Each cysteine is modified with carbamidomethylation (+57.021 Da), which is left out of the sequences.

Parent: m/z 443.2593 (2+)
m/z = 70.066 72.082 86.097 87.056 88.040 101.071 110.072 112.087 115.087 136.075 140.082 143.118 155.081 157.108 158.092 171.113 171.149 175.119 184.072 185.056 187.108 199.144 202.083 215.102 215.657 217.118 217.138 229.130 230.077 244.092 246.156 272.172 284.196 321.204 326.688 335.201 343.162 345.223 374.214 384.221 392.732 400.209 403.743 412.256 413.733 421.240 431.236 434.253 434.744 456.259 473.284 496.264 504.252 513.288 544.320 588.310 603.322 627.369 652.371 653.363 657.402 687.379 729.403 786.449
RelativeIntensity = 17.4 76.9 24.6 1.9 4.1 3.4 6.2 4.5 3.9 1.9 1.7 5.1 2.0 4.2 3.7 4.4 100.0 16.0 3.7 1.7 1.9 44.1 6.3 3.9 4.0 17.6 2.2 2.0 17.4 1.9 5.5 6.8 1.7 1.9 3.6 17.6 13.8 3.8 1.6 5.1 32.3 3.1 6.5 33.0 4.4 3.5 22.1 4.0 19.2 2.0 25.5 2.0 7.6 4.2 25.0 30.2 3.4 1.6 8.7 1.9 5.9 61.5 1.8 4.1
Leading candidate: VVVDQVAR (confident, 99%)
Modified residues: none | Monoisotopic mass: 884.5080 Da | Precursor error: -4.4 ppm | Explained intensity: 58% | Backbone bonds with an ion: 7 of 7 | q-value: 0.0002 | Species: Frankia alni | Neutral mass: 884.504 Da
Interpreted peaks: 72.082: imm. V, 88.040: imm. D, 101.071: imm. Q, 112.087: imm. R-NH3, 143.118: internal-VA-CO, 157.108: y1-H2O, 158.092: y1-NH3, 171.113: internal-VA, 171.149: a2, 175.119: y1, 187.108: internal-VD-CO, 199.144: b2, 215.102: internal-VD, 229.130: y2-NH3, 244.092: internal-DQ, 246.156: y2, 343.162: internal-VDQ, 345.223: y3, 434.253: parent-H2O 2+, 434.744: parent-NH3 2+, 456.259: y4-NH3, 473.284: y4, 588.310: y5, 687.379: y6, 786.449: y7

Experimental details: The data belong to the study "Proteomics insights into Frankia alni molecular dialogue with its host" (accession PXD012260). This one is from Frankia alni ACN14a. Experimental condition: strain: ACN14a. Proteolysis: trypsin. Data acquired on Q Exactive.